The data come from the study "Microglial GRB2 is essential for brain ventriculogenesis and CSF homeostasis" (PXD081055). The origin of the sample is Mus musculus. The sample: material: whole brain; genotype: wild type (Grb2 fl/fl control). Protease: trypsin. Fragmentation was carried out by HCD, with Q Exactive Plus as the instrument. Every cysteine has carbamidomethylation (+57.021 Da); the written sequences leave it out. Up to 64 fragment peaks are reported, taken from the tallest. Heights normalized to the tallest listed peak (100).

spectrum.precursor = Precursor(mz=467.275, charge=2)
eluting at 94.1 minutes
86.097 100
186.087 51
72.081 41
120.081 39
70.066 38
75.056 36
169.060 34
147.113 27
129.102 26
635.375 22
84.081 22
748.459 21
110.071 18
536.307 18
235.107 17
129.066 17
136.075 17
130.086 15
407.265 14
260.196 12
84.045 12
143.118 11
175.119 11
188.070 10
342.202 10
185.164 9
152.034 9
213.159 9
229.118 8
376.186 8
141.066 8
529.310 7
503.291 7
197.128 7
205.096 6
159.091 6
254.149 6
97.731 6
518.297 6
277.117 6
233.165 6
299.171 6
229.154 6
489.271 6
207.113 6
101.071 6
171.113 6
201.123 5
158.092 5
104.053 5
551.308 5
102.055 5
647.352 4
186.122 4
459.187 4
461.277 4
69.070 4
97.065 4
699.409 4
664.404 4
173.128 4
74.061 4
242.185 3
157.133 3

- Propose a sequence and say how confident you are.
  {"GQLVEFLK": 0.99}

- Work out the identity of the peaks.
  147.113 → y1
260.196 → y2
407.265 → y3
536.307 → y4
635.375 → y5
748.459 → y6
186.087 → b2
299.171 → b3
129.102 → y1-H2O
130.086 → y1-NH3
242.185 → y2-H2O
518.297 → y4-H2O
169.060 → b2-NH3
158.092 → a2
185.164 → LV-CO internal
201.123 → VE-CO internal
213.159 → LV internal
229.118 → VE internal
277.117 → EF internal
342.202 → LVE internal
376.186 → VEF internal
489.271 → LVEF internal
72.081 → Imm-V
84.045 → Imm-E-H2O
84.081 → Imm-K-NH3
86.097 → Imm-L/I
101.071 → Imm-Q
102.055 → Imm-E
120.081 → Imm-F

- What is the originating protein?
  Cyclin-G-associated kinase (Gak, Q99KY4), residues 128 to 135.

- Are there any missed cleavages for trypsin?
  No missed sites.